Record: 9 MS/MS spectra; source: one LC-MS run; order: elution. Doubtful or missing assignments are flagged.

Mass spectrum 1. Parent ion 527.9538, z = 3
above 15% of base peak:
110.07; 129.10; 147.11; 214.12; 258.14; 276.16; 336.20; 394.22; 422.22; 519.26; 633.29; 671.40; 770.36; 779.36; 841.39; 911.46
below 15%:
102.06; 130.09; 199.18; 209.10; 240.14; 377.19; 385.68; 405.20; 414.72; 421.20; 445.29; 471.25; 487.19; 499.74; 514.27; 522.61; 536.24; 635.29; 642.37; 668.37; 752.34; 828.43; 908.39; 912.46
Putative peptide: TRPLAEQDPEKAAR
Match probability: 60%
Not ruled out: nothing close
Peak annotations: y4 = 445.29 | y6 = 671.40 | y6++ = 336.20 | b6 = 668.37 | b8 = 911.46 | E immonium = 102.06

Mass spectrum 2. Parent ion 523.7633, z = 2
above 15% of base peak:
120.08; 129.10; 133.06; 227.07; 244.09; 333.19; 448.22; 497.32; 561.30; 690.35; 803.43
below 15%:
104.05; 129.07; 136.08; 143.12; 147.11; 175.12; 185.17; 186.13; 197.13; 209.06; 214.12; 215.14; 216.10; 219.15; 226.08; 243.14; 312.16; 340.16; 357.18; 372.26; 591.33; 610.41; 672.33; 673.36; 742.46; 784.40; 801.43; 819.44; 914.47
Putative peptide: DQLEIDSAR
Match probability: 99%
Not ruled out: nothing close
Peak annotations: y1 = 175.12 | y3 = 333.19 | y4 = 448.22 | y5 = 561.30 | y6 = 690.35 | y7 = 803.43 | b2 = 244.09 | b3 = 357.18 | y6-H2O = 672.33 | y8-NH3 = 914.47 | b2-H2O = 226.08 | b2-NH3 = 227.07 | b3-NH3 = 340.16 | a2 = 216.10 | int. LE-CO = 215.14 | int. LE = 243.14

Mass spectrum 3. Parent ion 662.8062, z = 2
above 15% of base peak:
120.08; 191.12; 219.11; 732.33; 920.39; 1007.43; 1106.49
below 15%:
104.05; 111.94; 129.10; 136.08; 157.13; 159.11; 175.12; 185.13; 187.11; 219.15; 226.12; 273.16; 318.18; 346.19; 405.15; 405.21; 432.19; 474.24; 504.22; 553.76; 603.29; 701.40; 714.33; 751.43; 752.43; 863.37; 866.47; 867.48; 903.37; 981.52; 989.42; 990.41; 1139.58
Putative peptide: AFVSGMEEQGNR
Match probability: 99%
Not ruled out: nothing close
Peak annotations: y1 = 175.12 | y3 = 346.19 | y4 = 474.24 | y5 = 603.29 | y6 = 732.33 | y7 = 863.37 | y7++ = 432.19 | y8 = 920.39 | y9 = 1007.43 | y9++ = 504.22 | y10 = 1106.49 | y10++ = 553.76 | b2 = 219.11 | b3 = 318.18 | y6-H2O = 714.33 | y8-NH3 = 903.37 | y9-H2O = 989.42 | y9-NH3 = 990.41 | a2 = 191.12 | int. VS-CO = 159.11 | int. VS = 187.11 | M immonium = 104.05 | F immonium = 120.08

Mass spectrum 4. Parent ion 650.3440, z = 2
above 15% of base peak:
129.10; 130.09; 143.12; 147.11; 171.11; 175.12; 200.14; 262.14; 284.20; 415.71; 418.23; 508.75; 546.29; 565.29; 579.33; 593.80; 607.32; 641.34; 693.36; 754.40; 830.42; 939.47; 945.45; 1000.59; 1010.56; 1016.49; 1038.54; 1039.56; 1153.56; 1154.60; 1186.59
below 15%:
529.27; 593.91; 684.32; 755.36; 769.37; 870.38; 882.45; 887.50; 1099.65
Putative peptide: LGIADHFQGVDK
Match probability: 99%
Not ruled out: nothing close
Peak annotations: y1 = 147.11 | y2 = 262.14 | y4 = 418.23 | y5 = 546.29 | y6 = 693.36 | y7 = 830.42 | y7++ = 415.71 | y8 = 945.45 | y9 = 1016.49 | y9++ = 508.75 | y10++ = 565.29 | y11 = 1186.59 | y11++ = 593.80 | b2 = 171.11 | b3 = 284.20 | b6 = 607.32 | b7 = 754.40 | b8 = 882.45 | b9 = 939.47 | b10 = 1038.54 | b11 = 1153.56 | y1-H2O = 129.10 | y1-NH3 = 130.09 | y5-NH3 = 529.27 | a2 = 143.12 | a6 = 579.33 | precursor-H2O++ = 641.34

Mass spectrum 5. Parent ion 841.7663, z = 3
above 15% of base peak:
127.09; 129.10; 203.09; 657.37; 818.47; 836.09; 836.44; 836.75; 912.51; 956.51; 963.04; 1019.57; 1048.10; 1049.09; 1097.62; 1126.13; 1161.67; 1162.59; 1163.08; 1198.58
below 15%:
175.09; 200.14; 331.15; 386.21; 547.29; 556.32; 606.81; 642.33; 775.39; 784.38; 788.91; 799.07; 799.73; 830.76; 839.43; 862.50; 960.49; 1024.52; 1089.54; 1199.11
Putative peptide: KAFEEQITHQAFHDALTGLPNR
Match probability: 99%
Not ruled out: nothing close
Peak annotations: y3 = 386.21 | y5 = 556.32 | y6 = 657.37 | y9 = 956.51 | y10++ = 547.29 | y14++ = 788.91 | y15++ = 839.43 | y18++ = 1024.52 | y20++ = 1162.59 | y21+++ = 799.07 | b2 = 200.14 | b10++ = 606.81 | b11++ = 642.33 | b13++ = 784.38 | b13-H2O++ = 775.39 | precursor-NH3+++ = 836.09

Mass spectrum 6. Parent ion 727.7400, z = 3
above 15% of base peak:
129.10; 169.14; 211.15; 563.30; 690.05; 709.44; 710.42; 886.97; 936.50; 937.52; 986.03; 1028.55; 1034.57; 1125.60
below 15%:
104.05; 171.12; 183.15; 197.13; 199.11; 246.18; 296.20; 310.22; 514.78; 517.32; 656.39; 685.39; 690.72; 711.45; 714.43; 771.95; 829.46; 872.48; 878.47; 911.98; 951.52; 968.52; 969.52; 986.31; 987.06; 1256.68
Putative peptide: LPVVDDDGRLVGIVTDRDVK
Match probability: 90%
Not ruled out: nothing close
Peak annotations: y2 = 246.18 | y4 = 517.32 | y13++ = 714.43 | y14++ = 771.95 | y15++ = 829.46 | y16++ = 886.97 | y17++ = 936.50 | y18++ = 986.03 | y19++ = 1034.57 | y19+++ = 690.05 | b2 = 211.15 | b3 = 310.22 | b18++ = 968.52 | y1-H2O = 129.10 | y16-NH3++ = 878.47 | a2 = 183.15 | int. PVV = 296.20

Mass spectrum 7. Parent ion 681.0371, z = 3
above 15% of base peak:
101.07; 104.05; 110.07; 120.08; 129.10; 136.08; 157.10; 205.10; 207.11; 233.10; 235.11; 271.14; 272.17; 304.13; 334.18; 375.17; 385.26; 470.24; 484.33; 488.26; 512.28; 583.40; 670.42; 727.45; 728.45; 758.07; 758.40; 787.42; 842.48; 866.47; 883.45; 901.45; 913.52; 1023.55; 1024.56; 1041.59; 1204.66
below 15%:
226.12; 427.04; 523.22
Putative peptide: TMAAILENGVQADGSVVLPR
Match probability: 99%
Not ruled out: nothing close
Peak annotations: y2 = 272.17 | y3 = 385.26 | y4 = 484.33 | y5 = 583.40 | y6 = 670.42 | y7 = 727.45 | y8 = 842.48 | y9 = 913.52 | y10 = 1041.59 | b2 = 233.10 | b3 = 304.13 | b4 = 375.17 | b5 = 488.26 | b9 = 901.45 | y10-NH3 = 1024.56 | y10-H2O++ = 512.28 | b5-H2O = 470.24 | a2 = 205.10 | int. GV-CO = 129.10 | int. GV = 157.10 | int. NGV = 271.14 | Q immonium = 101.07 | M immonium = 104.05

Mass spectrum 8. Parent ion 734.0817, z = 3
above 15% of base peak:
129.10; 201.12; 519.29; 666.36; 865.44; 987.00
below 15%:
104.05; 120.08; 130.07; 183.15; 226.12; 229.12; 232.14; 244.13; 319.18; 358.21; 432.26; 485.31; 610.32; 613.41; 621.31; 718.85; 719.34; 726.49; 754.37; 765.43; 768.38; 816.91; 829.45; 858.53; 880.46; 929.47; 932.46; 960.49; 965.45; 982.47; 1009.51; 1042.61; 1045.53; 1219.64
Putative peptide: AAMKGWWTLLNAMIKPLQK
Match probability: 90%
Not ruled out: nothing close
Peak annotations: y4 = 485.31 | y5 = 613.41 | y6 = 726.49 | y9 = 1042.61 | b8 = 932.46 | b9 = 1045.53 | y1-H2O = 129.10 | M immonium = 104.05

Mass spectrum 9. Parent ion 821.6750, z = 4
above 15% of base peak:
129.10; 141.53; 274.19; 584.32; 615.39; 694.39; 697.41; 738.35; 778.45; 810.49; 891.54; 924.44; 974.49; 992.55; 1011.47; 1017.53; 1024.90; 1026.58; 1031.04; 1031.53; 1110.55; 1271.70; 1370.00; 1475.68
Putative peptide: HSVFLLLTDIM(ox)KEGSEMLIVSDDPSYVTK
Match probability: 55%
Not ruled out: HSVFLLLTDIMKEGSEM(ox)LIVSDDPSYVTK, 35%
Peak annotations (first sequence): y6 = 694.39 | y8 = 924.44 | y9 = 1011.47 | y10 = 1110.55 | b5 = 584.32 | b6 = 697.41 | b7 = 810.49 | b9 = 1026.58 | b17++ = 974.49 | b18++ = 1031.04 | y1-H2O = 129.10

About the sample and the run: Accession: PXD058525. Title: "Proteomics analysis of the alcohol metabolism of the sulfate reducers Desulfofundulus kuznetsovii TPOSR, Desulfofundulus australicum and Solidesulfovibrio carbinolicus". Recorded for this sample: material: cells; genotype: wild type; treatment: electron donor: ethanol; dose: 20 mM; medium: sulfate basal medium with cobalt and vitamin B12; time: mid-exponential phase. Protein digestion was performed with trypsin. Instrument and fragmentation method: Orbitrap Exploris 480, HCD.